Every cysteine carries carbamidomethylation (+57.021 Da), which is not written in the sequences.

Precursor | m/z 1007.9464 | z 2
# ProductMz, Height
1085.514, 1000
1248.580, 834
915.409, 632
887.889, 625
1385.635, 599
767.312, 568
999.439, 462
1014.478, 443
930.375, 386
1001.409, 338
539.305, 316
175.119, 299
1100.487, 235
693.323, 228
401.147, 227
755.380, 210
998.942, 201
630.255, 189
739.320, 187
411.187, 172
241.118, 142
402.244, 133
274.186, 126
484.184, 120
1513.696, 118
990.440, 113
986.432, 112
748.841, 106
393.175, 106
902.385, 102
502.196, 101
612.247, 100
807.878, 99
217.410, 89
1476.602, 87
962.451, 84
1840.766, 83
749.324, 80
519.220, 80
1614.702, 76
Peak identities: 1085.514 (y9); 1248.580 (y10); 915.409 (y7); 887.889 (y14 2+); 1385.635 (y11); 767.312 (b6); 999.439 (p-NH3 2+); 1014.478 (y8); 930.375 (b7); 1001.409 (b8); 539.305 (y4); 175.119 (y1); 1100.487 (b9); 693.323 (y11 2+); 401.147 (b3); 755.380 (y6); 998.942 (p-H2O 2+); 630.255 (b5); 739.320 (a6); 241.118 (b2); 402.244 (y3); 274.186 (y2); 484.184 (b4-H2O); 1513.696 (y12); 748.841 (y12-NH3 2+); 902.385 (a7); 502.196 (b4); 612.247 (b5-H2O); 807.878 (y13 2+); 1840.766 (b15)
Ranked matches:
1. [+26.0157]-VDCTQHYAVCSEHQVR - 0.90
Mods: an acetaldehyde adduct on the N-terminus
Theoretical neutral mass: 2013.8785 Da
Mass error: -0.1 ppm
Bonds covered: 13 of 15
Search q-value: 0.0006
Source protein: Thioredoxin domain-containing protein 5 (Txndc5, Q91W90)
Location: 231-246
Order not shown by the fragments: V1-D2, S11-E12

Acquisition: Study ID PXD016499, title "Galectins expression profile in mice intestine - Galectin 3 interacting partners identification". The sample comes from Mus musculus. Sample details: strain: C57BL/6; material: jejunum enterocytes. Digestion was done with trypsin. Fragmentation | HCD.